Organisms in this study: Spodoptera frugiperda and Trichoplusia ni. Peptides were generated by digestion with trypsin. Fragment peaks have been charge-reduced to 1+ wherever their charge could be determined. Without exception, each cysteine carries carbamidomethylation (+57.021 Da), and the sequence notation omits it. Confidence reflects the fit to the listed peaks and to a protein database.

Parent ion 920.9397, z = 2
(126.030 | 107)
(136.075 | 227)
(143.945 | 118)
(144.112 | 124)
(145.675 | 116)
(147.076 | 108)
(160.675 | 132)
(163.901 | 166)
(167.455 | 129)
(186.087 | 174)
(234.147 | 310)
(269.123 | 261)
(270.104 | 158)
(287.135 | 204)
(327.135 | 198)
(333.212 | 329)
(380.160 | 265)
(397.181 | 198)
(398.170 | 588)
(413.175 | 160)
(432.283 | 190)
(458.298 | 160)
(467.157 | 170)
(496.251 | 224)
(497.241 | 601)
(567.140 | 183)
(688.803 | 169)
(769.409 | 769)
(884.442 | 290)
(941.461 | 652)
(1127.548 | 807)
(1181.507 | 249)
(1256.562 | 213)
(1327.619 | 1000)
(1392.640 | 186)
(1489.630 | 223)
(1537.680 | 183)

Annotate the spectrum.
y2 +SK at 234.15, y3 +V at 333.21, y4 +V at 432.28, y7 +SSY at 769.41, y8 +N[Deamidated] at 884.44, y9 +G at 941.46, y10 +W at 1127.55, y11 +E at 1256.56, y12 +A at 1327.62, b2 +QG at 186.09, b3 +T at 287.14, b3-H2O at 269.12, b3-NH3 at 270.10, b4-H2O at 397.18, b4-NH3 at 398.17, b5-H2O at 496.25, b5-NH3 at 497.24, imm Y at 136.08

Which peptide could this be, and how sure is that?
QGTQVAEWGN[Deamidated]SSYVVSK
Reliability: 99%
Could also be: none

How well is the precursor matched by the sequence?
Theoretical m/z = 920.9392, thus error = +0.5 ppm.

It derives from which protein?
carbonyl reductase (NADPH) (LOC113497934, A0A7E5VZM8, Trichoplusia ni), residues 178 to 194.